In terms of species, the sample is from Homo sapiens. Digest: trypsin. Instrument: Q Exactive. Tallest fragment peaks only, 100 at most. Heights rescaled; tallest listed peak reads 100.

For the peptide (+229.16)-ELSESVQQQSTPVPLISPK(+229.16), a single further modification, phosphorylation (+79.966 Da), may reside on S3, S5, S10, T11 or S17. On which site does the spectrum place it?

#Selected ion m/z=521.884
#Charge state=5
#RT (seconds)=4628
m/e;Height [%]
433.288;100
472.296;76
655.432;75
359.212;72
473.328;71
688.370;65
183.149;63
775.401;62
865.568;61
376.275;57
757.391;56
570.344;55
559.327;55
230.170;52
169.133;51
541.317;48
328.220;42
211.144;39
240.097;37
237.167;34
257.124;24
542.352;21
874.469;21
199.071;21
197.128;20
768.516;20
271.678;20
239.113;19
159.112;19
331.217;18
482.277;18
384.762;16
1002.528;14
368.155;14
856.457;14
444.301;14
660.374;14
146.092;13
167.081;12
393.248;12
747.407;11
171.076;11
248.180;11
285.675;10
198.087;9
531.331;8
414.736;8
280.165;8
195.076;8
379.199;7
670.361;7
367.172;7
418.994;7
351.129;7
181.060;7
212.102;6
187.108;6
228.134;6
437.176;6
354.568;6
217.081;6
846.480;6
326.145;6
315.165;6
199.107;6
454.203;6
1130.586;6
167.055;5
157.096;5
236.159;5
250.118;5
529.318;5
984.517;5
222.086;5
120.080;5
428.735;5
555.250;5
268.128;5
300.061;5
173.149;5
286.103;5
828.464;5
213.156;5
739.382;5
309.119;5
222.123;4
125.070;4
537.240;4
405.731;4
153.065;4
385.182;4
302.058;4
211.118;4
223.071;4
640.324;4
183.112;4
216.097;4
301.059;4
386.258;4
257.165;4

Looking at y(6)^2+ at 482.277 and y(3) at 640.324, the match is with S17, not with T11. With the modification on S17 there is a fit to y(6)^2+ at 482.277 and y(3) at 640.324; with it on S10 there is not. S17, not S5, is consistent with y(6)^2+ at 482.277, b(5) at 775.401 and b(6) at 874.469. (+229.16)-ELSESVQQQSTPVPLIS(+79.97)PK(+229.16), modified at S17.

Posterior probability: 99%
Fragment annotation: 433.29 is y(6)-H3PO4^2+ | 472.30 is b(2) | 655.43 is y(4)-H3PO4 | 359.21 is b(1) | 473.33 is y(2) | 688.37 is b(4) | 183.15 is internal PL-CO | 775.40 is b(5) | 865.57 is y(6)-H3PO4 | 376.28 is y(1) | 757.39 is b(5)-H2O | 559.33 is b(3) | 230.17 is whole tag | 169.13 is internal PV-CO | 541.32 is b(3)-H2O | 328.22 is y(4)-H3PO4^2+ | 211.14 is internal PL | 237.17 is y(2)^2+ | 257.12 is internal QQ | 542.35 is y(3)-H3PO4 | 874.47 is b(6) | 199.07 is internal SE-H2O | 197.13 is internal PV | 768.52 is y(5)-H3PO4 | 271.68 is y(3)-H3PO4^2+ | 159.11 is internal SV-CO | 331.22 is a(1) | 482.28 is y(6)^2+ | 384.76 is y(5)-H3PO4^2+ | 1002.53 is b(7) | 856.46 is b(6)-H2O | 444.30 is a(2) | 660.37 is a(4) | 747.41 is a(5) | 198.09 is internal QS-H2O | 531.33 is a(3) | 670.36 is b(4)-H2O | 187.11 is internal SV | 228.13 is internal VQ | 217.08 is internal SE | 846.48 is a(6) | 315.17 is internal SVQ | 199.11 is internal TP | 1130.59 is b(8) | 984.52 is b(7)-H2O | 385.18 is internal QQQ | 640.32 is y(3) | 216.10 is internal QS